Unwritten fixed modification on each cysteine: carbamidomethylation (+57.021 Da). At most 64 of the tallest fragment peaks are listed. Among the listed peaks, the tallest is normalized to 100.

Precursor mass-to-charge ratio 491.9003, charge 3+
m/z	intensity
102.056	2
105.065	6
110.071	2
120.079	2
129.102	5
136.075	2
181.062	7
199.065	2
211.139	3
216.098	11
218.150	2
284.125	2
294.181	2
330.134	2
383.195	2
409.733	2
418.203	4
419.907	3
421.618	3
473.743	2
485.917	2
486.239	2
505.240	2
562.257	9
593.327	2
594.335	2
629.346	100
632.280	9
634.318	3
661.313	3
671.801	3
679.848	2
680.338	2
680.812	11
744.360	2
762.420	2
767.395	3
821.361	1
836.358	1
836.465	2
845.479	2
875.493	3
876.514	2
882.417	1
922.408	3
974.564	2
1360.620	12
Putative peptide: LPGFHTCVGSGGER
Match probability: 99%
Formula: C62H96N20O20S; Monoisotopic mass: 1472.6830 Da; Share of listed intensity explained: 23%; Backbone bonds with an ion: 7 of 13; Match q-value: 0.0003; Precursor neutral mass: 1472.679 Da; Order not fixed by the main ion series: G3-H5, C7-V8, G11-R14
Fragment assignments: 418.203 y4, 505.240 y5, 562.257 y6, 821.361 y8, 922.408 y9, 632.280 y12++, 1360.620 y13, 680.812 y13++, 671.801 y13-H2O++, 102.056 Imm-E, 110.071 Imm-H, 120.079 Imm-F

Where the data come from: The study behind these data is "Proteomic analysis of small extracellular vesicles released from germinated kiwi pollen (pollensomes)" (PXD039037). The sample is from Actinidia chinensis. Sample details: material: extracellular vesicles from pollen; treatment: germinated pollen; medium: germination medium (10% sucrose, boric acid, calcium nitrate). The digest was prepared with trypsin. Mass spectrometer used: TripleTOF 6600.